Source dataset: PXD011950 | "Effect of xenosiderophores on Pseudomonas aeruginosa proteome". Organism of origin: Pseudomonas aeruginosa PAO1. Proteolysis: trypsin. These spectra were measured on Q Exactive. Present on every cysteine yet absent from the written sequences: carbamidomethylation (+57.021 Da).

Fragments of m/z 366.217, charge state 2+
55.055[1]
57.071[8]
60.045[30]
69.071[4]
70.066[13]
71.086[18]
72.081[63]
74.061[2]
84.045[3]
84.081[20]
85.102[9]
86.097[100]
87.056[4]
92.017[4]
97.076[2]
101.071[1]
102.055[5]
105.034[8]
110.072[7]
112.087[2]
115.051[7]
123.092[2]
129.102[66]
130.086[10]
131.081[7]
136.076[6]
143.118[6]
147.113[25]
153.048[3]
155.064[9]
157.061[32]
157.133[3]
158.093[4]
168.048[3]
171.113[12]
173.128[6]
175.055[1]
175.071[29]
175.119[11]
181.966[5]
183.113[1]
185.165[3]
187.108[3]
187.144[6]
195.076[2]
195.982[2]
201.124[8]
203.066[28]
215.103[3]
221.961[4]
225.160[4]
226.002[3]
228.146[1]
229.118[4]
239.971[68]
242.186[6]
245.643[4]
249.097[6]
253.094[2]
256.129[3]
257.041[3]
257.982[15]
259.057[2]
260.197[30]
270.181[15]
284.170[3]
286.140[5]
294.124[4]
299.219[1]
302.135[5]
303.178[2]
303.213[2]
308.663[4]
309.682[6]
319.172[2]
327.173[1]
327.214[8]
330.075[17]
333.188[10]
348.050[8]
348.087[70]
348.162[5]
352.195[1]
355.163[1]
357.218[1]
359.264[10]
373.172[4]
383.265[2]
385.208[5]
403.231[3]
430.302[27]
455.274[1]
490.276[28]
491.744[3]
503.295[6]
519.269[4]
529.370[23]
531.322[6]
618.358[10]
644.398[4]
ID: SDVAVLK
Certainty: 99%
Mods: none
Molecular formula: C32H58N8O11
Bond coverage: 6 of 6
Species: Pseudomonas aeruginosa
Peak labels:
60.05 → a1
72.08 → V immonium
84.08 → K-NH3 immonium
86.10 → L/I immonium
129.10 → y1-H2O
130.09 → y1-NH3
147.11 → y1
175.07 → a2
203.07 → b2
242.19 → y2-H2O
260.20 → y2
270.18 → int(VAV)
286.14 → int(DVA)
302.14 → b3
355.16 → b4-H2O
359.26 → y3
373.17 → b4
383.27 → int(VAVL)
385.21 → int(DVAV)
430.30 → y4
529.37 → y5
644.40 → y6